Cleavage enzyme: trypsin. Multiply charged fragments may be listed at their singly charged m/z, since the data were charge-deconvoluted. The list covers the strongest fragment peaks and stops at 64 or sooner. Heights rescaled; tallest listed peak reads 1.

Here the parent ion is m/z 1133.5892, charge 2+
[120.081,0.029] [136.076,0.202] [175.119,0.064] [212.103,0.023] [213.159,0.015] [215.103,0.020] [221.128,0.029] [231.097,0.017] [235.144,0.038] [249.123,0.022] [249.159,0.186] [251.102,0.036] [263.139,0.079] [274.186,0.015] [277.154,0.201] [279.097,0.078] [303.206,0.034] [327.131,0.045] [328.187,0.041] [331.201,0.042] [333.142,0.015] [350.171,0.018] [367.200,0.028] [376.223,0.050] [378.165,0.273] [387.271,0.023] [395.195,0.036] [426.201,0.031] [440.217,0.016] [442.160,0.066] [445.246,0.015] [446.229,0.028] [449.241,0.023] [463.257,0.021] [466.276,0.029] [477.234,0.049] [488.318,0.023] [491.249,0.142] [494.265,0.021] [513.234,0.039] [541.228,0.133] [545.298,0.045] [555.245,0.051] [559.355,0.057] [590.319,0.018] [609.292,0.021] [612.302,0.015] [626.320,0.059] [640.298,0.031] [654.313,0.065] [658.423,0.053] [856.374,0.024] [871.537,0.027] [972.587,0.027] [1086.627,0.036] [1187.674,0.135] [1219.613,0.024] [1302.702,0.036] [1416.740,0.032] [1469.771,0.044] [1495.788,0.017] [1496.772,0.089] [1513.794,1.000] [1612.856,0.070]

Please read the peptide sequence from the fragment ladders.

The 2+ precursor ion, m/z 1133.5892, has neutral mass 2265.164 Da.

y-ion series, C-terminus onward, starting at 19.018 (water plus a proton):
y1 175.119: +156.101 = R
y2 274.186: +99.067 = V
y3 387.271: +113.085 = L/I
y4 488.318: +101.047 = T
y5 559.355: +71.037 = A
y6 658.423: +99.068 = V
y8 871.537: +213.114 = possibly G + R, or N + V
y9 972.587: +101.050 = T
y10 1086.627: +114.040 = N
y11 1187.674: +101.047 = T
y12 1302.702: +115.028 = D
y13 1416.740: +114.038 = N
y14 1513.794: +97.054 = P
y15 1612.856: +99.062 = V
Last y ion to whole peptide (MH+): 653.32 = a gap that this step does not resolve

In the b series, reading runs from the N-terminus and begins at a proton (1.007):
b2 277.154: +276.147 = possibly L/I + Y
b3 376.223: +99.069 = V
b4 491.249: +115.026 = D
b5 654.313: +163.064 = Y

Combined: {276.147}VDYVPNDTNT{213.114}VATLVR. These steps give only the mass of each gap. L = Leu or Ile.

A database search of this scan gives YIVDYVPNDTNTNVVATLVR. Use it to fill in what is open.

YI weighs 276.147, for the gap of 276.147.
NV weighs 213.111, for the gap of 213.114.
Calculated mass 2265.164 Da; observed 2265.164 Da.

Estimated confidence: very high
Interpreted peaks:
1513.79	y(14)
378.17	internal VDY
136.08	Y immonium
277.15	b(2)
249.16	a(2)
491.25	b(4)
1187.67	y(11)
1496.77	y(14)-NH3
263.14	internal YV
279.10	internal DY
1612.86	y(15)
654.31	b(5)
175.12	y(1)
626.32	a(5)
559.36	y(5)
658.42	y(6)
376.22	b(3)
477.23	internal VDYV
327.13	internal PND
328.19	internal IVD
235.14	internal YV-CO
1302.70	y(12)
251.10	internal DY-CO
1086.63	y(10)
1416.74	y(13)
426.20	internal VPND
871.54	y(8)
972.59	y(9)
488.32	y(4)
212.10	internal PN
387.27	y(3)
463.26	a(4)
215.10	internal VD
1495.79	y(14)-H2O
213.16	internal IV
274.19	y(2)